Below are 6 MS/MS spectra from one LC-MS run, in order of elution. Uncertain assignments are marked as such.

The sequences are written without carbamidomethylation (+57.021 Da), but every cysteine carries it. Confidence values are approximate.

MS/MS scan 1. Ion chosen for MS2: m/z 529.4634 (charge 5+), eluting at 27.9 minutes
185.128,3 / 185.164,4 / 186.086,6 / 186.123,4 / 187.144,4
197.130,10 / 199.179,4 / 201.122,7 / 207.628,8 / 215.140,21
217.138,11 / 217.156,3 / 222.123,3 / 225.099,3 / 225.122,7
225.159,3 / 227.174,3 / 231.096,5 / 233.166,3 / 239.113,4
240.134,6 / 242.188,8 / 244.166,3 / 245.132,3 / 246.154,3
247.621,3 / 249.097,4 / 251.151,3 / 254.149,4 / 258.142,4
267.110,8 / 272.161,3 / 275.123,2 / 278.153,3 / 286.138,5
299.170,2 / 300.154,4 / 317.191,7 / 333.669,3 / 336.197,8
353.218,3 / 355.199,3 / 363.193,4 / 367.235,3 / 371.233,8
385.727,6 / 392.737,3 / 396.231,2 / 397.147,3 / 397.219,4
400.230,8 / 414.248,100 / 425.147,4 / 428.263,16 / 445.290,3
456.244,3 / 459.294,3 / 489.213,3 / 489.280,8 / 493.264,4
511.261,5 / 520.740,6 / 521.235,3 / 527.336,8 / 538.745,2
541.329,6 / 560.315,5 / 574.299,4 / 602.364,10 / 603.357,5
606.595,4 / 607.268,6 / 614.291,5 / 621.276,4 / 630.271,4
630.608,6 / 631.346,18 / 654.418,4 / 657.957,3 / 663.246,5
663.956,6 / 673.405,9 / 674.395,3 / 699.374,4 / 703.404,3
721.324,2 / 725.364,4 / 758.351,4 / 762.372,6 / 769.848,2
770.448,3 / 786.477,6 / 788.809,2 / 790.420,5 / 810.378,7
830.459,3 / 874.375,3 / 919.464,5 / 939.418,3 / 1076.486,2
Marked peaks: {"246.154": "y2", "317.191": "y3", "414.248": "y4", "207.628": "y4 2+", "333.669": "y6 2+", "810.378": "y8", "939.418": "y9", "1076.486": "y10", "538.745": "y10 2+", "607.268": "y11 2+", "606.595": "y17 3+", "630.271": "y18 3+", "663.956": "y19 3+", "758.351": "y22 3+", "242.188": "b2", "371.233": "b3", "541.329": "b5", "654.418": "b6", "396.231": "y4-H2O", "397.219": "y4-NH3", "511.261": "y5-H2O", "225.159": "b2-NH3", "353.218": "b3-H2O", "240.134": "internal PAA", "254.149": "internal GIT-H2O", "272.161": "internal GIT", "300.154": "internal ELG", "397.147": "internal GSHS[Formyl]", "630.608": "y18 3+ M+1"}
Potential peptides:
- LKELGITAGSHS[Formyl]AHHHESGHDPAAR (confidence 35%)
- LKELGITAGS[Formyl]HSAHHHESGHDPAAR (confidence 35%)
- LKELGIT[Formyl]AGSHSAHHHESGHDPAAR (confidence 15%)
The doubt is over which residue is modified.

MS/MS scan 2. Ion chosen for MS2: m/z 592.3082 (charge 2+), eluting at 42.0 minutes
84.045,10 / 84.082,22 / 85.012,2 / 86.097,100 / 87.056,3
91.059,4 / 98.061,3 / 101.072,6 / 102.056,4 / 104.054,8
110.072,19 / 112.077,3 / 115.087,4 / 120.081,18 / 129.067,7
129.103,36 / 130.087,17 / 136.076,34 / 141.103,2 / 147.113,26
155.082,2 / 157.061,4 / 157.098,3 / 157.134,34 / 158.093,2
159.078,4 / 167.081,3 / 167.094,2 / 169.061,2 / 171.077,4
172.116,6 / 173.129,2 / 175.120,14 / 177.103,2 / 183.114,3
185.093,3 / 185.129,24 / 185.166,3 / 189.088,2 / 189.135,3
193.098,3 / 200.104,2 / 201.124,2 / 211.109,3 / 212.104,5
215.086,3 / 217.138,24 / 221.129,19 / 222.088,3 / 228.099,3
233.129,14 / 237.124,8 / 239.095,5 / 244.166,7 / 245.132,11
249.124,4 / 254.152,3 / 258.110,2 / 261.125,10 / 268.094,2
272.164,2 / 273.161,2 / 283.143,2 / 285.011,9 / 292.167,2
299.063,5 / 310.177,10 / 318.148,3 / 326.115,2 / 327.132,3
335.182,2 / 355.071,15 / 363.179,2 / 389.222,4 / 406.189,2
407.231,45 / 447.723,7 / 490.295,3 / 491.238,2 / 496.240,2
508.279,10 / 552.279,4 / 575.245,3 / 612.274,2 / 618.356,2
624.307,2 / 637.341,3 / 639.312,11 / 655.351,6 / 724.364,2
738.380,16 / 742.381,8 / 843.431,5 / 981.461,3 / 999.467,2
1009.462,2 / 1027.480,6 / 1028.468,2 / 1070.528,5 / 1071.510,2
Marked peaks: {"147.113": "y1", "310.177": "y2", "407.231": "y3", "508.279": "y4", "655.351": "y5", "742.381": "y6", "843.431": "y7", "1070.528": "y10", "185.129": "b2", "272.164": "b3", "129.103": "y1-H2O", "130.087": "y1-NH3", "292.167": "y2-H2O", "389.222": "y3-H2O", "637.341": "y5-H2O", "724.364": "y6-H2O", "363.179": "y6-NH3 2+", "447.723": "y8-H2O 2+", "491.238": "y9-H2O 2+", "254.152": "b3-H2O", "157.134": "a2", "244.166": "a3", "129.067": "internal SS[Dehydrated]-CO", "157.061": "internal SS[Dehydrated]", "159.078": "internal AS", "171.077": "internal S[Dehydrated]T", "189.088": "internal TS", "221.129": "internal FT-CO", "228.099": "internal ASS[Dehydrated]", "233.129": "internal PY-CO", "249.124": "internal FT", "258.110": "internal SS[Dehydrated]T", "261.125": "internal PY", "84.082": "imm(K-NH3)", "86.097": "imm(L/I)", "120.081": "imm(F)", "136.076": "imm(Y)"}
Potential peptides:
- LASS[Dehydrated]TSFTPYK (confidence 65%)
- LAS[Dehydrated]STSFTPYK (confidence 25%)
The doubt is over which residue is modified.

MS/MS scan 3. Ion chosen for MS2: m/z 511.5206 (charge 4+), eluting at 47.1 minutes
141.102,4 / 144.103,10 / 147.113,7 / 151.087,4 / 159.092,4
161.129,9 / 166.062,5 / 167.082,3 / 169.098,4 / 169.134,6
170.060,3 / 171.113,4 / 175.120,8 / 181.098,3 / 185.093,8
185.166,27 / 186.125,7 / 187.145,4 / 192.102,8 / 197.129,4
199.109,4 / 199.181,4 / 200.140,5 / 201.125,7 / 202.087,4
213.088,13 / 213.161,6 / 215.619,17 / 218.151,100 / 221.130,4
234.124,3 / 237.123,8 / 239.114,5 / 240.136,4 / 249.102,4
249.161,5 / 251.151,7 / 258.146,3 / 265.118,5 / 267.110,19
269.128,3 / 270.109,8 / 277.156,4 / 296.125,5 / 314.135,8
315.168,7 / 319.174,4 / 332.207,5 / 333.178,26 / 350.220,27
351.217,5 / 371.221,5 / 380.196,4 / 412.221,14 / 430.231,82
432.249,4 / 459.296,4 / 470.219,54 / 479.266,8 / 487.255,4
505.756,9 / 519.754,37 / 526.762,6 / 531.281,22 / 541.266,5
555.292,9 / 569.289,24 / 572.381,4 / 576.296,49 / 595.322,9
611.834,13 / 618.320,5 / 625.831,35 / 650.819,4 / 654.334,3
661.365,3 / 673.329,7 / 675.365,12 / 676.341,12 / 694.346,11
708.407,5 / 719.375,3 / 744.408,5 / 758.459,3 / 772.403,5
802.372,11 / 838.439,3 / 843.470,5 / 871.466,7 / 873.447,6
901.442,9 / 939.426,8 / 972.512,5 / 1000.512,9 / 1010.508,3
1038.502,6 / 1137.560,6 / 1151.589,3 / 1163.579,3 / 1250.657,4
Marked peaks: none made
Potential peptides: unknown

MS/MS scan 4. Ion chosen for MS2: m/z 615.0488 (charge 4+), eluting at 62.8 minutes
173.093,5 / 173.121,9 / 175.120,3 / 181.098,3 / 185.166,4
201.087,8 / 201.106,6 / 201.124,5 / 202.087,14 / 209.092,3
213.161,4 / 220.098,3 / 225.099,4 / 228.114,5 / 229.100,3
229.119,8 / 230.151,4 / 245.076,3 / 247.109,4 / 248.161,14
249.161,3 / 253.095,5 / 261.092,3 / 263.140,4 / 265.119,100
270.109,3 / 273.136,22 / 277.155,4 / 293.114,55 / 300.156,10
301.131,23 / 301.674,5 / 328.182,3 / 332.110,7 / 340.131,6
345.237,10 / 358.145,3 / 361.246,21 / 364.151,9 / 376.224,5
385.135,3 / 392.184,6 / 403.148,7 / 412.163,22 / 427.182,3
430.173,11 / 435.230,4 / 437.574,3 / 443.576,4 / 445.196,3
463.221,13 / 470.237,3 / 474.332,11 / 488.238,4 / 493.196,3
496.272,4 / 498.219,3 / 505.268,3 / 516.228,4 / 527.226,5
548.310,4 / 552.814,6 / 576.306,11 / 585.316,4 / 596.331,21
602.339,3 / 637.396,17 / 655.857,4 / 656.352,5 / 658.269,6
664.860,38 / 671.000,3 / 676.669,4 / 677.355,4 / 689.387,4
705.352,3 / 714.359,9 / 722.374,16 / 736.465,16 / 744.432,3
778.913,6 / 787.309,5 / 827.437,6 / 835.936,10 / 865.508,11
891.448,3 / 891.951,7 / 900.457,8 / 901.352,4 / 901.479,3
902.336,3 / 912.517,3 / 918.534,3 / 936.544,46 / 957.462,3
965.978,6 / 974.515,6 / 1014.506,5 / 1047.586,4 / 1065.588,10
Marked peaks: {"175.120": "y1", "345.237": "y2", "173.121": "y2 2+", "602.339": "y4", "301.674": "y4 2+", "496.272": "y7 2+", "552.814": "y8 2+", "596.331": "y9 2+", "664.860": "y10 2+", "443.576": "y10 3+", "722.374": "y11 2+", "778.913": "y12 2+", "835.936": "y13 2+", "900.457": "y14 2+", "965.978": "y15 2+", "1014.506": "y16 2+", "676.669": "y16 3+", "301.131": "b2", "430.173": "b3", "527.226": "b4", "658.269": "b5", "787.309": "b6", "901.352": "b7", "585.316": "y4-NH3", "714.359": "y5-NH3", "827.437": "y6-NH3", "974.515": "y7-NH3", "655.857": "y10-H2O 2+", "656.352": "y10-NH3 2+", "891.448": "y14-H2O 2+", "891.951": "y14-NH3 2+", "957.462": "y15-NH3 2+", "412.163": "b3-H2O", "273.136": "a2", "340.131": "internal EPM-H2O", "358.145": "internal EPM"}
Potential peptides:
- HYEPMENLDHSIFIEQER[Methyl]R (confidence 80%)
- HYEPMENLDHSIFIEQE[Methyl]RR (confidence 10%)
The doubt is over which residue is modified.
From protein: Putative hydroxylamine oxidoreductase hao (hao_2, A0A2C9CG41)

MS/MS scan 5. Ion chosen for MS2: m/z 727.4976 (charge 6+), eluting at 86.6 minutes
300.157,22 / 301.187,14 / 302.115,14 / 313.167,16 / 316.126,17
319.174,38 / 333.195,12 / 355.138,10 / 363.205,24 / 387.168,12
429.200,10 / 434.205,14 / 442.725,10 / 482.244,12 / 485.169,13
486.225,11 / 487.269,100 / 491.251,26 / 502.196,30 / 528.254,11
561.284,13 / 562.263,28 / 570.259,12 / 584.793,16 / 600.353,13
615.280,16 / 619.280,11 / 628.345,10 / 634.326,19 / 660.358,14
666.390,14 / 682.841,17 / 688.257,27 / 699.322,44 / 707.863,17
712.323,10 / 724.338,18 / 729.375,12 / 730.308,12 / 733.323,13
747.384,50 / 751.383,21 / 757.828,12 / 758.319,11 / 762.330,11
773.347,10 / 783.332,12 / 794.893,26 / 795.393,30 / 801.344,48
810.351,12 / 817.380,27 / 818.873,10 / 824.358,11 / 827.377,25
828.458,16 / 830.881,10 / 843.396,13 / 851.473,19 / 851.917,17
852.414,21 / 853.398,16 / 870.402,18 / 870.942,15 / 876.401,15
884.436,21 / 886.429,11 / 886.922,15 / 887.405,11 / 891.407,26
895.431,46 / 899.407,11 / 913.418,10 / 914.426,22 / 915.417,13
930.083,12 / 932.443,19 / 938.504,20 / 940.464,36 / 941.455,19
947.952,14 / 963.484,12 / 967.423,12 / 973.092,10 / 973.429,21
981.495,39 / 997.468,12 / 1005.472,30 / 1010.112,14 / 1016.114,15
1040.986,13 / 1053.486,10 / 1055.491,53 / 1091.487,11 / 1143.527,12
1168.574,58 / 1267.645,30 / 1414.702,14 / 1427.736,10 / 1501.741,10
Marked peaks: {"561.284": "y4", "660.358": "y5", "747.384": "y6", "884.436": "y7", "442.725": "y7 2+", "981.495": "y8", "491.251": "y8 2+", "773.347": "y13 2+", "830.881": "y14 2+", "899.407": "y15 2+", "876.401": "y22 3+", "1053.486": "y26 3+", "1091.487": "y28 3+", "502.196": "b4", "688.257": "b6", "801.344": "b7", "914.426": "b8", "1143.527": "b11", "729.375": "y6-H2O", "434.205": "y7-NH3 2+", "963.484": "y8-H2O", "482.244": "y8-H2O 2+", "355.138": "b3-H2O", "783.332": "b7-H2O", "886.429": "a8", "724.338": "precursor-NH3 6+", "300.157": "internal ADL", "387.168": "internal WEA", "429.200": "internal EADL"}
Potential peptides:
- ADWEADLLATGGIEECPARYPNMHDDFSTNPHSVNYHK isolated at M+2 (confidence 65%)
- ADWEADLLATGGIEECPARYPN[Deamidated]MHDDFSTNPHSVNYHK isolated at M+1 (confidence 20%)
The 1 Da shift has two readings: isotope or deamidation.

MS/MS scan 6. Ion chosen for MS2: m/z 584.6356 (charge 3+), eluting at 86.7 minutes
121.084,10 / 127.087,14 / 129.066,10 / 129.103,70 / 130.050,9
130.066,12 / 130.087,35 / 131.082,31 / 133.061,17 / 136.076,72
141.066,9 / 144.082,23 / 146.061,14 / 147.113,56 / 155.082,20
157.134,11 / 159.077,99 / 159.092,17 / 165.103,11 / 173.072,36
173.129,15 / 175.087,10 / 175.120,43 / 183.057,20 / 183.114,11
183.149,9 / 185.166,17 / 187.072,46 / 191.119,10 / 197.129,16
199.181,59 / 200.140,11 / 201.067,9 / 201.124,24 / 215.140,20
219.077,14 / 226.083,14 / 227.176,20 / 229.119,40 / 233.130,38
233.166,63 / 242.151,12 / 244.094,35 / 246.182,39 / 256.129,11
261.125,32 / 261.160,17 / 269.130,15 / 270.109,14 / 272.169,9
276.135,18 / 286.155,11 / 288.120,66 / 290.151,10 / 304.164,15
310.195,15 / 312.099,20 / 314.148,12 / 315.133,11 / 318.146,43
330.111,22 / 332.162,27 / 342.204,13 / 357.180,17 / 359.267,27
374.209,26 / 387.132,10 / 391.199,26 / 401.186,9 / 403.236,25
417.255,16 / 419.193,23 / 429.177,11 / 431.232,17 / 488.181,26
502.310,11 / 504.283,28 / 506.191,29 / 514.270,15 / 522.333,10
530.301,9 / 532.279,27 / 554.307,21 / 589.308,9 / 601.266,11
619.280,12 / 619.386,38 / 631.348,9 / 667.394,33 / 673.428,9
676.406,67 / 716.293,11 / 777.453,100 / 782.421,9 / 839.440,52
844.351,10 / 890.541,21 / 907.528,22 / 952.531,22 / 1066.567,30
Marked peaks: {"147.113": "y1", "246.182": "y2", "359.267": "y3", "522.333": "y4", "619.386": "y5", "310.195": "y5 2+", "676.406": "y6", "777.453": "y7", "890.541": "y8", "159.077": "b2", "288.120": "b3", "506.191": "b4", "619.280": "b5", "129.103": "y1-H2O", "130.087": "y1-NH3", "141.066": "b2-H2O", "270.109": "b3-H2O", "488.181": "b4-H2O", "601.266": "b5-H2O", "716.293": "b6-H2O", "844.351": "b7-H2O", "131.082": "a2", "256.129": "internal TGP", "318.146": "internal GPY", "357.180": "internal LDQ", "374.209": "internal PYI", "419.193": "internal TGPY", "431.232": "internal GPYI", "136.076": "imm(Y)", "159.092": "imm(W)"}
Potential peptides:
- TGEW[Dioxidation]LDQLTGPYIVK (confidence 90%)
Molecular formula: C80H122N18O26
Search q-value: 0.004

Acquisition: Organisms in this study: Candidatus Kuenenia stuttgartensis and Candidatus Brocadia sapporoensis. Sample details: material: enrichment culture biomass. Digestion protease: trypsin. Mass spectrometer: Q Exactive. Fragmentation method: HCD.